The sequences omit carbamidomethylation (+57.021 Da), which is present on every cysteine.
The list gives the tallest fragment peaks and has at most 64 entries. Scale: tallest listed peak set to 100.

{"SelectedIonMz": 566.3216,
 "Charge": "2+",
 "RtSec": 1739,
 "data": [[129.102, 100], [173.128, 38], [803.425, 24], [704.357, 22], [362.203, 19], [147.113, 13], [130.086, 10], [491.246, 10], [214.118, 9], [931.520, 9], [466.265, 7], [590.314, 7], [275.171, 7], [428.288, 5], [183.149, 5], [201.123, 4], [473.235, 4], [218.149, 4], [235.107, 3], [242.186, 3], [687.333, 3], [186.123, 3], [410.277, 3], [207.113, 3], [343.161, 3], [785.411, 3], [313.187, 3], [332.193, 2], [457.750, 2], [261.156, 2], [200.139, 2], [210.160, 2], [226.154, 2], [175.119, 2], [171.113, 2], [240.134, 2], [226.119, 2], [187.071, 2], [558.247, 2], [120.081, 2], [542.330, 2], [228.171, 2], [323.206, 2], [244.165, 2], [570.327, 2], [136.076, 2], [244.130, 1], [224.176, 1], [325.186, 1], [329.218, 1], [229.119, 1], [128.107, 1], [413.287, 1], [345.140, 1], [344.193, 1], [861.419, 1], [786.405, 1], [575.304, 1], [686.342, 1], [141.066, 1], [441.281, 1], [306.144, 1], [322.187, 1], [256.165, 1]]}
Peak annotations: {"147.11": "y1", "218.15": "y2", "275.17": "y3", "362.20": "y4", "491.25": "y5", "590.31": "y6", "704.36": "y7", "803.43": "y8", "931.52": "y9", "466.27": "y9^2+", "201.12": "b2", "329.22": "b3", "428.29": "b4", "542.33": "b5", "457.75": "b9^2+", "129.10": "y1-H2O", "130.09": "y1-NH3", "200.14": "y2-H2O", "344.19": "y4-H2O", "473.24": "y5-H2O", "686.34": "y7-H2O", "687.33": "y7-NH3", "785.41": "y8-H2O", "786.41": "y8-NH3", "410.28": "b4-H2O", "173.13": "a2", "186.12": "internal VN-CO", "214.12": "internal VN", "228.17": "internal KV", "229.12": "internal VE", "242.19": "internal LK", "313.19": "internal VNV", "343.16": "internal NVE", "345.14": "internal ESGA", "441.28": "internal KVNV"}
Best hit: SLKVNVESGAK
Confidence in the match: firm
PTMs: none
Molecular formula: C48H86N14O17
Calculated mass: 1130.6295 Da
Share of listed intensity explained: 86%
Bond coverage: 9 of 10
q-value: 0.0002
Taxon: Treponema denticola

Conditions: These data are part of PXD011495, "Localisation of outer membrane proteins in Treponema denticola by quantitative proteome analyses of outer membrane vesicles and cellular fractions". Sampled organism(s): Treponema denticola ATCC 35405. Recorded for this sample: strain: ATCC 35405. The enzyme used for digestion was trypsin. The peptides were measured on Q Exactive.